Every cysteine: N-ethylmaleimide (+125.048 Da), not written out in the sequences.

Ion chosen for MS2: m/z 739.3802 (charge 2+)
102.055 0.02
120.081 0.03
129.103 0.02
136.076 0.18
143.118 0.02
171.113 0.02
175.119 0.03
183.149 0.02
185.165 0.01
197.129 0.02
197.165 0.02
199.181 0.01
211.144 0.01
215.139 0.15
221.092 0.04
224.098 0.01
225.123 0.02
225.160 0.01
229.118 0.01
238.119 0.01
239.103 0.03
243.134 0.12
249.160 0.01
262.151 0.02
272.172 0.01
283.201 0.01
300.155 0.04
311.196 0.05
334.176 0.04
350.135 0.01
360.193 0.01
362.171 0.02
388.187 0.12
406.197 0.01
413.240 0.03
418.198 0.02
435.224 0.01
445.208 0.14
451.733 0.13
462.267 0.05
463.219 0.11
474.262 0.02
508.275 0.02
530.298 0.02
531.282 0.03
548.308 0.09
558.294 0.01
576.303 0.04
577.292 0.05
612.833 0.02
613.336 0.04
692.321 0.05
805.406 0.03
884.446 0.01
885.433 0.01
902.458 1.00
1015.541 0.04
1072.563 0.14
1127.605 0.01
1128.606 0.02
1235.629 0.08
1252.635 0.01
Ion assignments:
* 175.119 = y1
* 262.151 = y2
* 462.267 = y4
* 577.292 = y5
* 692.321 = y6
* 805.406 = y7
* 902.458 = y8
* 451.733 = y8(2+)
* 1015.541 = y9
* 508.275 = y9(2+)
* 1072.563 = y10
* 1235.629 = y11
* 243.134 = b2
* 406.197 = b3
* 463.219 = b4
* 576.303 = b5
* 884.446 = y8-H2O
* 885.433 = y8-NH3
* 225.123 = b2-H2O
* 388.187 = b3-H2O
* 445.208 = b4-H2O
* 558.294 = b5-H2O
* 102.055 = a1
* 215.139 = a2
* 435.224 = a4
* 548.308 = a5
* 143.118 = internal GL-CO
* 171.113 = internal GL
* 183.149 = internal LP-CO
* 211.144 = internal LP
* 221.092 = internal YG
* 229.118 = internal LD
* 334.176 = internal LYG
* 136.076 = Imm-Y
Possible peptides:
1) ELYGLPLDDTVSR: confident
PTMs: none; Bonds covered: 10 of 12; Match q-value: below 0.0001; Source protein: Dystroglycan 1 (Dg, A0A0C4DHF6); Position in protein: 714-726; Taxon: Drosophila melanogaster

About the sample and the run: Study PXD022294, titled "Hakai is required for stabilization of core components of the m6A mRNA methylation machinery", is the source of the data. Taxon: Drosophila melanogaster. Conditions of this sample: strain: S2R+; material: cells; genotype: control knockdown (lacZ dsRNA). enzyme=trypsin. The mass spectrometer used was Q Exactive Plus, with HCD as the fragmentation method.